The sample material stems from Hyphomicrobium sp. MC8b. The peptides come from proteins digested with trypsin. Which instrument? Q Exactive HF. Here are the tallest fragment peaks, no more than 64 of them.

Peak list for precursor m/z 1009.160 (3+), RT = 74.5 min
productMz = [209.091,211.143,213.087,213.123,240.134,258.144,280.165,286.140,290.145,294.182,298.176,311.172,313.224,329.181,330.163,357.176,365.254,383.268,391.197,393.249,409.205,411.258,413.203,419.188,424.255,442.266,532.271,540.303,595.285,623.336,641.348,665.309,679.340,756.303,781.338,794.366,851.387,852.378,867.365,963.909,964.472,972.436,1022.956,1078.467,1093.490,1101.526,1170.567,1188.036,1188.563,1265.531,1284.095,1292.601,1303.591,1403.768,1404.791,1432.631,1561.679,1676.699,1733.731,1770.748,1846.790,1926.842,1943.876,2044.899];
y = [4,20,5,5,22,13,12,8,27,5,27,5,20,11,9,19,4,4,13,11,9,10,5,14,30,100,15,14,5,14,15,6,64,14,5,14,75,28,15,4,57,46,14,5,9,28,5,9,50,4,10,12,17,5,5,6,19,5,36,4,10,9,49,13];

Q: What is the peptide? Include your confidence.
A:
* IAKEPISLETPIGDEEDSHLGDFIEDR (0.99)

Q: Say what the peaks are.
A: 290.145 (y2); 419.188 (y3); 532.271 (y4); 679.340 (y5); 794.366 (y6); 851.387 (y7); 964.472 (y8); 1101.526 (y9); 1188.563 (y10); 1303.591 (y11); 1432.631 (y12); 1561.679 (y13); 781.338 (y13++); 1676.699 (y14); 1733.731 (y15); 867.365 (y15++); 1846.790 (y16); 1943.876 (y17); 972.436 (y17++); 2044.899 (y18); 1022.956 (y18++); 1292.601 (y23++); 313.224 (b3); 442.266 (b4); 1926.842 (y17-NH3); 1078.467 (y19-H2O++); 1284.095 (y23-NH3++); 424.255 (b4-H2O); 213.123 (b4-NH3++); 211.143 (int(PI)); 240.134 (int(KE-H2O)); 258.144 (int(KE)); 280.165 (int(PIS-H2O)); 286.140 (int(IGD)); 298.176 (int(PIS)); 311.172 (int(AKE-H2O)); 329.181 (int(AKE)); 330.163 (int(SLE)); 411.258 (int(PISL)); 540.303 (int(PISLE)); 641.348 (int(PISLET))